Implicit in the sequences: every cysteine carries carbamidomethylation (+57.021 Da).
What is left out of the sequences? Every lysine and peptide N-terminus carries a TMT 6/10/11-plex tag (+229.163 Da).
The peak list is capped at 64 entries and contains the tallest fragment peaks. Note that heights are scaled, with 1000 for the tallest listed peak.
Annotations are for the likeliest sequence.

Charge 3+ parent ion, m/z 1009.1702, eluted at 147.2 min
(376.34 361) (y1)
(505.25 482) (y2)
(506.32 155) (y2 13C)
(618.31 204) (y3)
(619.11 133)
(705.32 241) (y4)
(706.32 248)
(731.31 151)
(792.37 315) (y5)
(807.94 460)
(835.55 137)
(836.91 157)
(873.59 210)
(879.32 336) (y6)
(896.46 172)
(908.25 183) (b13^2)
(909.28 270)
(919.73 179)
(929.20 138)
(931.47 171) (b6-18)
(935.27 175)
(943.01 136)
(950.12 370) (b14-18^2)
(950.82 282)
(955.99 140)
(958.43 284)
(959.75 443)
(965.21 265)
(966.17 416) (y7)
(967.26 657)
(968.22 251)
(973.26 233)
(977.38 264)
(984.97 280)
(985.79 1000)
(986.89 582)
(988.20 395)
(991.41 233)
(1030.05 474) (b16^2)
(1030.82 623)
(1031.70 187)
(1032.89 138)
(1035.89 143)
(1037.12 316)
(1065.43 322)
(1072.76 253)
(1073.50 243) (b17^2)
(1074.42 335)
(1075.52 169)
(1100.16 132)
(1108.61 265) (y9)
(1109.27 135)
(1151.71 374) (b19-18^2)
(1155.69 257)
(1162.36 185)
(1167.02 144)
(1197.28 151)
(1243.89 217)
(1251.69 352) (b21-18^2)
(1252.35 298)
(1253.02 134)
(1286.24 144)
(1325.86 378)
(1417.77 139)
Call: LCYVALDFEQEM(+15.99)ATAASSSSLEK at M+1
Confidence: 0.85
Monoisotopic mass: 3023.4873 Da

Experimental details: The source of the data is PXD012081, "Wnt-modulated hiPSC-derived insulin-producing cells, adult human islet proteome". The sample was prepared from Homo sapiens. The study tests whether modulating Wnt signalling (WNT3A, WNT4, WNT5A, WNT5B, WNT5A plus WNT5B, or the tankyrase inhibitor G007-LK) helps hiPSC-derived stage 7 insulin-producing cells mature toward adult human islets. Cells from three hiPSC lines at stages S6, S7 day 7, S7 day 14 and Wnt-modulated S7 cells, together with pooled adult human islets, were compared by TMT 11-plex global proteomics. Each LC-MS run is one basic-pH fraction of a multiplexed pool, so each run holds all conditions. For digestion, trypsin was used. Instrument: Orbitrap Fusion; fragmentation: CID. Fragment masses are of low resolution, good to about 0.5 m/z.